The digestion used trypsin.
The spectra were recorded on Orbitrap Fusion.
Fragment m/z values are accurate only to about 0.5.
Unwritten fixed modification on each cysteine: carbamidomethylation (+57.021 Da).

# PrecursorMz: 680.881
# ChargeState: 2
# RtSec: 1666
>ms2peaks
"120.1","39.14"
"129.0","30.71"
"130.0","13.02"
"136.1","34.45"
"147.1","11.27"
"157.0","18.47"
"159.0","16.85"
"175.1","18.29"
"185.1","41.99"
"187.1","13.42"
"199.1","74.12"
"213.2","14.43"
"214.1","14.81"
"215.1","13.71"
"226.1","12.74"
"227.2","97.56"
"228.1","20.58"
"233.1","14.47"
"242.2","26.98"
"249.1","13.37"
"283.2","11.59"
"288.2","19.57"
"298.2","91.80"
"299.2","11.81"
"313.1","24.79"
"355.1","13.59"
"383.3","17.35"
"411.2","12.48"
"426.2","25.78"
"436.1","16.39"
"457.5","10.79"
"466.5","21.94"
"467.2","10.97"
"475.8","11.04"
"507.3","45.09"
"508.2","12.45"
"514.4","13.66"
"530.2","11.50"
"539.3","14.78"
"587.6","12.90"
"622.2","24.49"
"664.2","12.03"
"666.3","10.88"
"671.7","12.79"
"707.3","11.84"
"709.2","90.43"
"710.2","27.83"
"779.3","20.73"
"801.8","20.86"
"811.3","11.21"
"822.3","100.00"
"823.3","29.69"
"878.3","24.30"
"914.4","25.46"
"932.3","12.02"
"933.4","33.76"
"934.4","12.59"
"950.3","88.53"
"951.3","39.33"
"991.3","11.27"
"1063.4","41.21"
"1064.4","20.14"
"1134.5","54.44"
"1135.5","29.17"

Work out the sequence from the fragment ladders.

From precursor m/z 680.881 and charge 2+, the neutral mass comes to 1359.747 Da.

The y-ion series, read from the C-terminus, with a start of 19.018 (water plus a proton):
y1 175.1: +156.1 = R
y3 436.1: +261.0 = a mass that would fit C(+57.02) + T, or F + N, or M(+15.99) + N
y4 507.3: +71.2 = A
y5 622.2: +114.9 = D
y6 709.2: +87.0 = S
y7 822.3: +113.1 = L/I
y8 950.3: +128.0 = K/Q
y9 1063.4: +113.1 = L/I
y10 1134.5: +71.1 = A
Last y ion to whole peptide (MH+): 226.3 = a mass that would fit E + P, or L/I + L/I

The b series is read from the N-terminus and starts from a proton (1.007):
b2 227.2: +226.2 = a mass that would fit E + P, or L/I + L/I
b3 298.2: +71.0 = A
b4 411.2: +113.0 = L/I
b5 539.3: +128.1 = K/Q

What the steps support is (226.2 Da)AL(K/Q)LSDA(261.0 Da)R; they leave the rest open. Each L may be isoleucine.

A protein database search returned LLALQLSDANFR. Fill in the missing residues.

226.2: LL, 226.168 by calculation
261.0: NF, 261.111 by calculation
The whole peptide comes to 1359.751 Da, against 1359.747 measured.

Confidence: 99%
Fragment annotation:
* 120.1 = F immonium
* 157.0 = y1-H2O
* 175.1 = y1
* 199.1 = a2
* 227.2 = b2
* 298.2 = b3
* 355.1 = y6(2+)
* 383.3 = a4
* 411.2 = b4
* 436.1 = y3
* 475.8 = y8(2+)
* 507.3 = y4
* 508.2 = y4 isotope
* 539.3 = b5
* 622.2 = y5
* 671.7 = precursor-H2O(2+)
* 709.2 = y6
* 710.2 = y6 isotope
* 822.3 = y7
* 823.3 = y7 isotope
* 933.4 = y8-NH3
* 934.4 = y8-NH3 isotope
* 950.3 = y8
* 951.3 = y8 isotope
* 1063.4 = y9
* 1064.4 = y9 isotope
* 1134.5 = y10
* 1135.5 = y10 isotope